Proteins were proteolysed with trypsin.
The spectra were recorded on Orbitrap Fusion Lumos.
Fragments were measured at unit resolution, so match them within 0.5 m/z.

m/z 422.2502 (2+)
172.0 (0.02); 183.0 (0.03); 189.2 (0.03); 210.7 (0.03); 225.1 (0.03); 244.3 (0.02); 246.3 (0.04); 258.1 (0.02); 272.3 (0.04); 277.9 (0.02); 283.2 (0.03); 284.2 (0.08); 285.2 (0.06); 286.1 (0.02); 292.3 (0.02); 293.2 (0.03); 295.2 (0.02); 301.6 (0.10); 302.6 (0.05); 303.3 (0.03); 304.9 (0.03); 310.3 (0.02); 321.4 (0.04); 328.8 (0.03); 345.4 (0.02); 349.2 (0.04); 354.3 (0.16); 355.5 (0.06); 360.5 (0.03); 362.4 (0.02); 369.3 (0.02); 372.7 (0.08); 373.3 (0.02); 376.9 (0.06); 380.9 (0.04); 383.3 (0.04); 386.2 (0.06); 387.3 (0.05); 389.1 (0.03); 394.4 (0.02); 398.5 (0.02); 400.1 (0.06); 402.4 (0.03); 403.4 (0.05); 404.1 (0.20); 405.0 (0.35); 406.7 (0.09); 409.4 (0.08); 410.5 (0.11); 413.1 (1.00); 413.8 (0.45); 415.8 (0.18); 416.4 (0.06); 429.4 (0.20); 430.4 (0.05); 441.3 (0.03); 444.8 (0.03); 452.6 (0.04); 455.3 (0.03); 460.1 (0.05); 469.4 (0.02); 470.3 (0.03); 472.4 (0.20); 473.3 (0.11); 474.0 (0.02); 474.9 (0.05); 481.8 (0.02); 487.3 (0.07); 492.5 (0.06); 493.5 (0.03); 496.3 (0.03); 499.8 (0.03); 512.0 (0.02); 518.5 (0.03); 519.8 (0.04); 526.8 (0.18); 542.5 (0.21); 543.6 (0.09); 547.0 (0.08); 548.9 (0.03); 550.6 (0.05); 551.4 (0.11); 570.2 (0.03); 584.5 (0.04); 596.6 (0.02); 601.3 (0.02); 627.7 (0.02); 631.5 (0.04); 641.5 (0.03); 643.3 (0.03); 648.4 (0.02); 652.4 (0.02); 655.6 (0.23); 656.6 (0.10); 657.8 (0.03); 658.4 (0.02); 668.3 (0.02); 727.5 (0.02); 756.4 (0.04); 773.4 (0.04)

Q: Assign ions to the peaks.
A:
b2 189.2
y2 244.3
precursor-H2O++ 413.1
y5 429.4
y5 isotope 430.4
b5 472.4
y6 542.5
y6 isotope 543.6
y7 655.6
y7 isotope 656.6

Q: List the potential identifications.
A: STIIGGAPK (prob. 95%)

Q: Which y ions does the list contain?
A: y2, y5, y6 and y7.

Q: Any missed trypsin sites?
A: No.